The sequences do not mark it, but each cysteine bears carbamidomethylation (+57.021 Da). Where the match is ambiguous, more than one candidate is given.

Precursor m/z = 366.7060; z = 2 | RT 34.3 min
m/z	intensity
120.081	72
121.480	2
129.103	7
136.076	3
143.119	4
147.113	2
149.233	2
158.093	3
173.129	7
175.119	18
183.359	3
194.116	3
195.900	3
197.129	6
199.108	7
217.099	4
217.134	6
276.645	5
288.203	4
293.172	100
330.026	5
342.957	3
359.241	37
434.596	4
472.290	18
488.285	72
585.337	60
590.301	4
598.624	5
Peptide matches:
1. FPEALR (99%)
Monoisotopic mass: 731.3966 Da | Explained intensity: 79% | Precursor neutral mass: 731.397 Da
Assignments:
mz,ion
175.119,y1+
288.203,y2+
359.241,y3+
488.285,y4+
585.337,y5+
293.172,y5++
158.093,y1-NH3+
217.134,a2+
120.081,imm. F

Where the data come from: The material is from Homo sapiens. Proteolytic enzyme: trypsin. Fragmentation | HCD.